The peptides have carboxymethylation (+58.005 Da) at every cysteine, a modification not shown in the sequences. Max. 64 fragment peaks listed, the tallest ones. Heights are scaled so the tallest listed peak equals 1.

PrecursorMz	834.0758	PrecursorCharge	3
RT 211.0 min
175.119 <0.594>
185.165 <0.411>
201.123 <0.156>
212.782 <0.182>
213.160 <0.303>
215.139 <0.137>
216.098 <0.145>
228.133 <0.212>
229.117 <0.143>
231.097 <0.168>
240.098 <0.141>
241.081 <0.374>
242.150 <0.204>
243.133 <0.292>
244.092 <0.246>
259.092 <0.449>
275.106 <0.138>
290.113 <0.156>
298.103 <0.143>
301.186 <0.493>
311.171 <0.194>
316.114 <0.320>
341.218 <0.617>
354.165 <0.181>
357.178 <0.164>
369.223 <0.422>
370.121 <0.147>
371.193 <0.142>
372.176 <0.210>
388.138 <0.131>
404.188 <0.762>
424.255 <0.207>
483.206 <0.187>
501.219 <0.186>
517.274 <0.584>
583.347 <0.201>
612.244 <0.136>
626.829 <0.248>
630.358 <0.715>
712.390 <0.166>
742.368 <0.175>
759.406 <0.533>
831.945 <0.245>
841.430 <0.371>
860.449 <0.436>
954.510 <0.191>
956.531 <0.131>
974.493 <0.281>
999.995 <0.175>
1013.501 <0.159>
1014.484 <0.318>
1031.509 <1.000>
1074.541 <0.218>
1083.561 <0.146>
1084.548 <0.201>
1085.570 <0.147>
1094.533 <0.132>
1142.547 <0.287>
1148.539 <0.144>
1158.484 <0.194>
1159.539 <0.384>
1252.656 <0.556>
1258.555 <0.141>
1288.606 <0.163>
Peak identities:
  175.12 y1 +R
  404.19 y3 +ND
  517.27 y4 +I
  630.36 y5 +L
  759.41 y6 +E
  860.45 y7 +T
  974.49 y8 +N
  1031.51 y9 +G
  1288.61 y11 +EQ
  213.16 b2 +IV
  341.22 b3 +Q
  583.35 b5 +LE
  712.39 b6 +E
  841.43 b7 +E
  954.51 b8 +L
  1083.56 b9 +E
  742.37 y6-NH3
  371.19 y6-H2O++
  1013.50 y9-H2O
  1014.48 y9-NH3
  1142.55 y10-NH3
  185.17 a2
  215.14 internal LE-CO
  216.10 internal NT
  228.13 internal VQ
  231.10 internal TE
  241.08 internal EE-H2O
  242.15 internal QL
  243.13 internal LE
  259.09 internal EE
  354.17 internal LEE-H2O
  372.18 internal LEE
  388.14 internal EEE
  501.22 internal LEEE
Proposed peptide: IVQLEEELEEEQGNTELINDR
ID confidence: 99%
Modifications: none; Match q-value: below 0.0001; From protein: Myosin-9 (MYH9, F6ZZ90); Protein positions: 1731-1751; Measured neutral mass: 2499.206 Da; Residues whose order the peaks leave open: I1-V2, L4-E5, E11-Q12, N19-D20

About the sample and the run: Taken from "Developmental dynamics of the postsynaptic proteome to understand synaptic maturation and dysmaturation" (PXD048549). The study covers Callithrix jacchus and Mus musculus. Recorded for this sample: health: normal; time: adult; extract: postsynaptic density fraction. For digestion, trypsin was used. For these measurements the instrument was Q Exactive HF-X and fragmentation was done by HCD.